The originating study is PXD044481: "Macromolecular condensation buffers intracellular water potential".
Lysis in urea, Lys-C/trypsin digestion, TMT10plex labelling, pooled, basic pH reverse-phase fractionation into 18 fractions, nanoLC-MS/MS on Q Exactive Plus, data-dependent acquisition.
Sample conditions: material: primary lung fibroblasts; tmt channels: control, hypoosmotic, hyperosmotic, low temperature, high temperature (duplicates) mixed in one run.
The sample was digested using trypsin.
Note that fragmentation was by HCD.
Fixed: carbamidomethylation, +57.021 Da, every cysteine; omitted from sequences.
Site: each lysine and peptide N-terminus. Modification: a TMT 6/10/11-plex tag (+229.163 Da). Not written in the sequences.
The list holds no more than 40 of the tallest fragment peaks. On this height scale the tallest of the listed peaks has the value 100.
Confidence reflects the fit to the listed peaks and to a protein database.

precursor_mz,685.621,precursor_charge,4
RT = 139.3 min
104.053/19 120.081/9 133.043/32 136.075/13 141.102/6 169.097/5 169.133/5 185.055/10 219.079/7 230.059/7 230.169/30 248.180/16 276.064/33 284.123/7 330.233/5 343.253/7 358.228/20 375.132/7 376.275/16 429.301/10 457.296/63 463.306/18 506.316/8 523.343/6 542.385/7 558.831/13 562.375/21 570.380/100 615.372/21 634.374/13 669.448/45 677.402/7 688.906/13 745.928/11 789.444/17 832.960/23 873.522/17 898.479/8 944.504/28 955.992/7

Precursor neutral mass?
Subtract 1.00728 from the m/z and multiply the result by 4: 2738.455 Da.

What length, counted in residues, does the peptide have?
Peptide length = 21 residues.

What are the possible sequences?
GAVLVCDMSSNFLSRPVDVSK (almost certain)

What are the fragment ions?
104.053 = imm. M | 120.081 = imm. F | 133.043 = imm. C(cam) | 219.079 = int. MS | 230.169 = whole tag | 276.064 = int. CD | 330.233 = a2 | 358.228 = b2 | 375.132 = int. VCD | 376.275 = y1 | 429.301 = a3 | 457.296 = b3 | 463.306 = y2 | 542.385 = a4 | 558.831 = y8^2+ | 562.375 = y3 | 570.380 = b4 | 615.372 = y9^2+ | 669.448 = b5 | 677.402 = y4 | 688.906 = y10^2+ | 745.928 = y11^2+ | 789.444 = y12^2+ | 832.960 = y13^2+ | 873.522 = y6 | 898.479 = y14^2+ | 944.504 = b7 | 955.992 = y15^2+

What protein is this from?
Phosphoserine aminotransferase (Psat1, Q99K85), residues 170 to 190.

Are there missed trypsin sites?
It has none.